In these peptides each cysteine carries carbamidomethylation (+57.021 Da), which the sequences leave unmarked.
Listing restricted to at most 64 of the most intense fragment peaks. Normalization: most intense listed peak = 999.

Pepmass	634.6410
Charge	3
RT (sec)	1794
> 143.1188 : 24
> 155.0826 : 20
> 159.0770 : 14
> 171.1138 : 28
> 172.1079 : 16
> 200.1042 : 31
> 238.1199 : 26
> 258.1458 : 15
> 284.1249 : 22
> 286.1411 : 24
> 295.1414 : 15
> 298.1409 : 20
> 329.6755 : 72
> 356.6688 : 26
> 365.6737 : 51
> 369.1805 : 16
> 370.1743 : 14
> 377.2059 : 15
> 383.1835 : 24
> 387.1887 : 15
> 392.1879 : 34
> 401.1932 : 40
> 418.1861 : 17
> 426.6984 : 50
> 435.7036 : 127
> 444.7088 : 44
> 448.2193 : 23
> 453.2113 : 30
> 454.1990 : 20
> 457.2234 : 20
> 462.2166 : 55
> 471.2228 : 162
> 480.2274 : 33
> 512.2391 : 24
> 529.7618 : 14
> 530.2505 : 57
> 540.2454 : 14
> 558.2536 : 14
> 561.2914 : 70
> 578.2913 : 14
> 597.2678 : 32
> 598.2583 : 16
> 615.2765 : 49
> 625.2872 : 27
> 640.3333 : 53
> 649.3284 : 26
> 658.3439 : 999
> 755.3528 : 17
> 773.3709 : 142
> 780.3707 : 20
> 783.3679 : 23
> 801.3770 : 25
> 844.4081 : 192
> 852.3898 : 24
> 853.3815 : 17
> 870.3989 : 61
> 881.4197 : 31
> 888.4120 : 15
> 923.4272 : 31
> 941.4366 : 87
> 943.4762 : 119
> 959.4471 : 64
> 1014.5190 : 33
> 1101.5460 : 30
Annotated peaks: 377.2059 = y3 +TEK; 561.2914 = y5 +PS; 658.3439 = y6 +P; 329.6755 = y6++; 773.3709 = y7 +D; 387.1887 = y7++; 844.4081 = y8 +A; 943.4762 = y9 +V; 1014.5190 = y10 +A; 1101.5460 = y11 +S; 200.1042 = b2 +QA; 801.3770 = b9; 888.4120 = b10 +S; 959.4471 = b11 +A; 258.1458 = y2-H2O; 640.3333 = y6-H2O; 284.1249 = b3-NH3; 370.1743 = b4-H2O; 471.2228 = b5-H2O; 558.2536 = b6-H2O; 615.2765 = b7-H2O; 783.3679 = b9-H2O; 870.3989 = b10-H2O; 941.4366 = b11-H2O; 172.1079 = a2; 143.1188 = internal AV-CO; 155.0826 = internal GP; 159.0770 = internal AS; 171.1138 = internal AV; 286.1411 = internal VAD; 512.2391 = internal PPSTE
Candidate: QATSTSGPASAVADPPSTEK
Posterior probability: 0.90
Modifications: none
Formula: C78H128N22O33
Bonds covered: 9 of 19
Order not fixed by the main ion series: Q1-A2, T3-A9, P16-S17, T18-K20

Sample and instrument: The sample is from Homo sapiens. Enzyme used for proteolysis: trypsin. The fragments were produced by HCD.